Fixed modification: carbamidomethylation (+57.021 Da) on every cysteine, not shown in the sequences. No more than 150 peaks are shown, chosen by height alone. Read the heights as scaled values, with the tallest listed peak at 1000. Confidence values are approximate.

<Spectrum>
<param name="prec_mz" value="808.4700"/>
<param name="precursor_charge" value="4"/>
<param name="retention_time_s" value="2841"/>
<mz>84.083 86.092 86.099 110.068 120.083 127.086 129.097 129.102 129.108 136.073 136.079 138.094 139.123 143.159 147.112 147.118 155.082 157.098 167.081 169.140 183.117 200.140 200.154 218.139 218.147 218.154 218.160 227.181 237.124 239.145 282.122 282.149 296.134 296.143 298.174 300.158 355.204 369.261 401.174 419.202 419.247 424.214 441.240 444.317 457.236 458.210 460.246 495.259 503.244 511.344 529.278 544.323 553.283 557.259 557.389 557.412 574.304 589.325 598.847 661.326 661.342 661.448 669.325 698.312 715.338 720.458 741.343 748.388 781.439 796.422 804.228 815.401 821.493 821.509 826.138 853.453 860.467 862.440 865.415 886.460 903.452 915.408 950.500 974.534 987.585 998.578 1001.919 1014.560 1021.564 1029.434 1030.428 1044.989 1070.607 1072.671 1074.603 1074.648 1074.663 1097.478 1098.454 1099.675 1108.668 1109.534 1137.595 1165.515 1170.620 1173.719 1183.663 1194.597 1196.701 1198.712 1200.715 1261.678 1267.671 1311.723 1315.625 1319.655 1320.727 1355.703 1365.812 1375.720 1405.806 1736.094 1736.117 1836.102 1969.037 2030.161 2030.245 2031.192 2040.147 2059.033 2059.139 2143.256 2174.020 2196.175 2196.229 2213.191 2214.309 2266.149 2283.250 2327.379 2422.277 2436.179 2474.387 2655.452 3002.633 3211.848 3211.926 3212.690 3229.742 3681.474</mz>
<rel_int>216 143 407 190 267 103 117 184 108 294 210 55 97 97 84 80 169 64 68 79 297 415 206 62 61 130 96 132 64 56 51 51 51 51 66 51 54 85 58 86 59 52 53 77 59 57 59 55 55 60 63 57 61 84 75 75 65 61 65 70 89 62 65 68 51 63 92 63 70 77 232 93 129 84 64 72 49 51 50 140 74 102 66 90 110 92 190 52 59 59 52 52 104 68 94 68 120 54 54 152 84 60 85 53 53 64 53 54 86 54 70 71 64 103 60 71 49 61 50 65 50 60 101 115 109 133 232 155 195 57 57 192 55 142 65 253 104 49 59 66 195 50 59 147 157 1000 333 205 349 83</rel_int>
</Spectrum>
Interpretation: QVAEFKEALALGHTPRPVLVGPVTYLLLAK
Match probability: 90%
Also possible: none
Modified residues: none
Chemical formula: C152H248N38O39
Intensity explained: 27%
Bonds covered: 14 of 29
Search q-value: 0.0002
Protein match: 5-methyltetrahydropteroyltriglutamate--homocysteine methyltransferase (metE, A0ABN8VG45)
Protein positions: 146-175
Stretches of unproven order: Q1-V2, A3-A8, L9-A10, H13-T14, P15-L19, G21-V23
Interpreted peaks:
86.10	Imm-L/I
110.07	Imm-H
120.08	Imm-F
129.10	y1-H2O
136.07	Imm-Y
147.11	y1
200.14	a2
218.15	y2
282.15	b3-NH3
296.13	int. GHT
298.17	int. PVT
355.20	int. TPR
444.32	y4
557.26	b5-H2O
557.41	y5
720.46	y6
748.39	b14^2+
804.23	precursor-NH3^4+
815.40	b7-NH3
821.51	y7
903.45	b8
987.59	y18^2+
1001.92	y28^3+
1070.61	b20-NH3^2+
1072.67	y20^2+
1074.66	y10
1099.68	y21-NH3^2+
1173.72	y11
1196.70	b23-H2O^2+
1736.12	y16
2031.19	y19
2040.15	b19-H2O
2196.23	b21-H2O

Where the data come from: Sampled organism(s): Streptomyces globisporus. Recorded for this sample: material: mycelium; setting: rhizosphere isolate of wild medicinal plants; medium: ISP-4 broth; time: 3 days growth; extract: intracellular proteins, tryptic digest. Proteins were digested with trypsin. Measured on TripleTOF 5600.